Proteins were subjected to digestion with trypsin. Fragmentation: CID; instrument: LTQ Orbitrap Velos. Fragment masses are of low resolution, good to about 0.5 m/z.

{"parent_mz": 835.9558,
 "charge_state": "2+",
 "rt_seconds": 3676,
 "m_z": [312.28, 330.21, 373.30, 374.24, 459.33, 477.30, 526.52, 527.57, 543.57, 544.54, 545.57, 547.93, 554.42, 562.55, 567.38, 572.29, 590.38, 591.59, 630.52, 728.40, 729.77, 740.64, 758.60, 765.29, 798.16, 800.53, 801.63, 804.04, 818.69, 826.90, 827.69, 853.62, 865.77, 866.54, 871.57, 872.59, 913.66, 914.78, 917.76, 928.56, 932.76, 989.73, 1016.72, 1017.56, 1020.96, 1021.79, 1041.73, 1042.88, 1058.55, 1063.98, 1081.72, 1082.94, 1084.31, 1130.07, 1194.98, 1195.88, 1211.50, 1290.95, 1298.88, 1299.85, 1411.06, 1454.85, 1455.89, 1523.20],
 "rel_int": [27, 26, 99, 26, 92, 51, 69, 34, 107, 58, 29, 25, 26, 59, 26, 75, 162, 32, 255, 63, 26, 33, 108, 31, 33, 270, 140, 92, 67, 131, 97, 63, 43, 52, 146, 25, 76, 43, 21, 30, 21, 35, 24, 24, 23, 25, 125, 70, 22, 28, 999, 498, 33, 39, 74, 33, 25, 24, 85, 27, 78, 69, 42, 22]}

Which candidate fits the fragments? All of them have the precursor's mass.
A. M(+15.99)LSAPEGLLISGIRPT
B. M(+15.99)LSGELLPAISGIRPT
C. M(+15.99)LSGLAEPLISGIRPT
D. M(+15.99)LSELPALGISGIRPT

Answer: D

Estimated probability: 99%
Peak annotations: 1081.72: y_11, 800.53: y_8, 630.52: y_6, 590.38: b_5, 871.57: b_8, 801.63: y_8 iso1, 826.90: prec-18^2, 1041.73: b_10, 758.60: b_7, 543.57: y_5, 373.30: y_3, 459.33: b_4-18, 1298.88: b_13, 1411.06: y_14, 913.66: y_9, 572.29: b_5-18, 1194.98: y_12, 1042.88: b_10 iso1, 1454.85: b_14, 526.52: y_5-17, 853.62: b_8-18, 562.55: a_5, 477.30: b_4, 914.78: y_9 iso1, 1455.89: b_14 iso1, 740.64: b_7-18, 1195.88: y_12 iso1, 928.56: b_9, 1299.85: b_13 iso1, 330.21: b_3-18, 374.24: y_3 iso1, 872.59: b_8 iso1